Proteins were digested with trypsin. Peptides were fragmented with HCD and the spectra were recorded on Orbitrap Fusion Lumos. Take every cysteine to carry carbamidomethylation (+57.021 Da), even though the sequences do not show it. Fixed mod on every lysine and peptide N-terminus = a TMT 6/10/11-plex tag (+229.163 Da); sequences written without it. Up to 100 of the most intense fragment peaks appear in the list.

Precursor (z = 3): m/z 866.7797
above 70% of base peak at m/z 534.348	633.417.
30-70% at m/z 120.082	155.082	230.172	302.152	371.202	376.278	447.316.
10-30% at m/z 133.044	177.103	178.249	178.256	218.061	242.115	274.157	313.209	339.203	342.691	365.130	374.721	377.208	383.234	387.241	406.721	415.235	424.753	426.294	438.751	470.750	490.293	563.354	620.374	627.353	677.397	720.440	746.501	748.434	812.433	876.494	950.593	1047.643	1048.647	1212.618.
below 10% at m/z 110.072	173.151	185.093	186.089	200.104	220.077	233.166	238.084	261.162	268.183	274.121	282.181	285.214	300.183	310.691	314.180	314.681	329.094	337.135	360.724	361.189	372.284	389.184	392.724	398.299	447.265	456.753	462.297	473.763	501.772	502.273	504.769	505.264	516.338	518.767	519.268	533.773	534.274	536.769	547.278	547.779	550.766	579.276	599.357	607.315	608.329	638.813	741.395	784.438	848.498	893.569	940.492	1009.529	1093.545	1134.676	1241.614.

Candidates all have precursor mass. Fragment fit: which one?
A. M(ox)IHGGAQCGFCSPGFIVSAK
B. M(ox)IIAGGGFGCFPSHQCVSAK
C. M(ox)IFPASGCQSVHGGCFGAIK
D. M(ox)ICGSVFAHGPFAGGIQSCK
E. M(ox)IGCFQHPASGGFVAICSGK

A; M(ox)IHGGAQCGFCSPGFIVSAK. Matched fragment ions of the b and y series: 22 for A, 6 for B, 3 for C, 3 for D and 3 for E.

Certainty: 99%
Annotated peaks:
m/z 110.07: imm H
m/z 120.08: imm F
m/z 133.04: imm C(cam)
m/z 155.08: internal-PG
m/z 185.09: internal-SP
m/z 186.09: internal-GGA
m/z 200.10: internal-AQ
m/z 218.06: internal-CG
m/z 230.17: cleaved tag
m/z 233.17: internal-FI-CO
m/z 242.12: internal-SPG
m/z 261.16: internal-FI
m/z 302.15: internal-PGF
m/z 314.18: b3++
m/z 342.69: b4++
m/z 365.13: internal-CGF
m/z 371.20: b5++
m/z 376.28: y1
m/z 377.21: b1
m/z 389.18: internal-SPGF
m/z 406.72: b6++
m/z 415.24: internal-PGFI
m/z 426.29: b2-CH4SO
m/z 447.27: internal-FIVS
m/z 447.32: y2
m/z 462.30: a2
m/z 470.75: b7++
m/z 490.29: b2
m/z 516.34: y3-H2O
m/z 534.35: y3
m/z 550.77: b8++
m/z 563.35: b3-CH4SO
m/z 579.28: b9++
m/z 599.36: a3
m/z 620.37: b4-CH4SO
m/z 627.35: b3
m/z 633.42: y4
m/z 677.40: b5-CH4SO
m/z 741.40: b5
m/z 746.50: y5
m/z 748.43: b6-CH4SO
m/z 784.44: a6
m/z 812.43: b6
m/z 876.49: b7-CH4SO
m/z 893.57: y6
m/z 940.49: b7
m/z 950.59: y7
m/z 1047.64: y8
m/z 1048.65: y8 13C
m/z 1093.55: b9-CH4SO
m/z 1134.68: y9